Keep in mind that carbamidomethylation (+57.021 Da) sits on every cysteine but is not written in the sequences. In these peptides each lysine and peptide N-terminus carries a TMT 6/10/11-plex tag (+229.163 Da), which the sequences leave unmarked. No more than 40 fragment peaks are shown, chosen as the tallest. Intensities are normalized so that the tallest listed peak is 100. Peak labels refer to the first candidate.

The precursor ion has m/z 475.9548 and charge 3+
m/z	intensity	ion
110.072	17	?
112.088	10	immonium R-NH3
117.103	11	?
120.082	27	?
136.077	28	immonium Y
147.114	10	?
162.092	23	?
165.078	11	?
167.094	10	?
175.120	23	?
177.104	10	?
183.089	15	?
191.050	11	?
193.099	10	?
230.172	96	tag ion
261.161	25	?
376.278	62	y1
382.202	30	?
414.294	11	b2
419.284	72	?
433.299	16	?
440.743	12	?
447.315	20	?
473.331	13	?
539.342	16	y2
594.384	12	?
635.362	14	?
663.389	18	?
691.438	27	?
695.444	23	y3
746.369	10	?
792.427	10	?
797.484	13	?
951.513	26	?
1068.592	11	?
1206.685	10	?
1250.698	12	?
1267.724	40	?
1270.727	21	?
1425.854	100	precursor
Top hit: LATTDRYK
Match probability: 55%
Other contenders: IATTDRYK, 40%
The sequence fits with Ile and with Leu.
Measured neutral mass: 1424.843 Da

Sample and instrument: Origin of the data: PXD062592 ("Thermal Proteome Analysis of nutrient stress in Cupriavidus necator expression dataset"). Derived from Cupriavidus necator H16. Experimental condition: strain: H16; material: cells. The digesting enzyme was trypsin. The mass spectrometer was Q Exactive. The software merged each recognised isotope cluster into one peak at charge 1.